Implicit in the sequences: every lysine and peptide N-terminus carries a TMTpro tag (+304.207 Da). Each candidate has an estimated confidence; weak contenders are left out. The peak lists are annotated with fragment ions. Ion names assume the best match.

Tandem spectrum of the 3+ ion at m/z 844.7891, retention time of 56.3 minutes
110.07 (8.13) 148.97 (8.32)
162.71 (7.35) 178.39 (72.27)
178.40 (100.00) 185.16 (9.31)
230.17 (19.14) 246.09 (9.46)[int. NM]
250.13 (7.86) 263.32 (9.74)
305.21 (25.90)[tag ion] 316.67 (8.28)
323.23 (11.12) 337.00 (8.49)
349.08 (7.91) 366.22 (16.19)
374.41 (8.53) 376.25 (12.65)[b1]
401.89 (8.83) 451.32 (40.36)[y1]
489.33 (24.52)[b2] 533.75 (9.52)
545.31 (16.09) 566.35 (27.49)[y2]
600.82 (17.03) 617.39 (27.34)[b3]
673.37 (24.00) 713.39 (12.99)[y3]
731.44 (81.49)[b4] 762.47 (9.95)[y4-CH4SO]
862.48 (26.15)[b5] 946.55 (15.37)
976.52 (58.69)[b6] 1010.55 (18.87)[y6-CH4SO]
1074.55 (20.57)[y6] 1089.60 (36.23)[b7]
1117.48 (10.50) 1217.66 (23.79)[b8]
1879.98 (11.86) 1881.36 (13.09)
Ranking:
#1 ALQNMNLQQITM(ox)IM(ox)DK [very high]
Molecular formula: C95[13C]14H188N24[15N]4O33S3
Theoretical neutral mass: 2531.3407 Da
Precursor mass error: +1.9 ppm
Share of listed intensity explained: 52%
Bond coverage: 12 of 15
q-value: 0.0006
Organism: Saccharomyces cerevisiae
Order taken from the database: Q9-I10, T11-I13

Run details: Sample from Saccharomyces cerevisiae. The sample: strain: W303; material: cells; genotype: wild type; medium: YEPD (yeast extract, peptone, glucose); method: TMT isobaric labelling. Digestion enzyme: trypsin. Fragmentation | HCD.